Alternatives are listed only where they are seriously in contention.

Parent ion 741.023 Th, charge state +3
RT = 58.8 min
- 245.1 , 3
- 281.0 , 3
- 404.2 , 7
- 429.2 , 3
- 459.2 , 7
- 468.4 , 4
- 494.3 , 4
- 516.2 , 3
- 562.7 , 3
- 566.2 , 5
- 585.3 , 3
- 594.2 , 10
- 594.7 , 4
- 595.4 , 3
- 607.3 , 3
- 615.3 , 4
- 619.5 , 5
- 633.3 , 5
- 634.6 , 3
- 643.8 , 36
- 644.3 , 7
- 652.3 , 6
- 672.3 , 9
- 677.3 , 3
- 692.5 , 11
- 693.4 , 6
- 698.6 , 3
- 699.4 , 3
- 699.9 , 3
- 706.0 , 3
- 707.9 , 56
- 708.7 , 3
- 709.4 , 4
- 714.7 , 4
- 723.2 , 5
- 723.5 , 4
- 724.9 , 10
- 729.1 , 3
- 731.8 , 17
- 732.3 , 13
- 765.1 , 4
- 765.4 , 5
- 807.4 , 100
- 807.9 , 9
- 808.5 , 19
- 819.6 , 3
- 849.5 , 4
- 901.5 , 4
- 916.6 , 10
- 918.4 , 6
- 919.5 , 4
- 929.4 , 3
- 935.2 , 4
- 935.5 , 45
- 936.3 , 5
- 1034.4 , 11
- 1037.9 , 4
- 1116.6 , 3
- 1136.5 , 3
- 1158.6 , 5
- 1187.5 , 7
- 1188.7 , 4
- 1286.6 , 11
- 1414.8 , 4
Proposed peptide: KSSQQLADEEAVQPSEEFAK
P(correct): 90%
Molecular formula: C94H149N25O37 | Calculated monoisotopic mass: 2220.0546 Da | Cleavages seen: 5 of 19 | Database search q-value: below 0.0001 | Protein's organism: Prymnesium parvum | Observed mass: 2220.047 Da | Order taken from the database: K1-L6, A7-E10, P14-K20
Peak labels: y7 (807.4); b13++ (707.9); y8 (935.5); b12++ (643.8); b12 (1286.6); y9 (1034.4); b11++ (594.2); b6 (672.3); y7++ (404.2); b11 (1187.5); y8-NH3 (918.4); y8++ (468.4); b13 (1414.8); y8-NH3 isotope (919.5); b10 (1116.6)

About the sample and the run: Biological source: Prymnesium parvum. Conditions of this sample: strain: 12B1; material: lyophilized cell pellet; extract: tryptic peptides (urea/SDS lysate). Protein digestion was performed with trypsin. Fragmentation was carried out by CID, with Orbitrap Fusion as the instrument. MS2 resolution: low (0.5 m/z tolerance).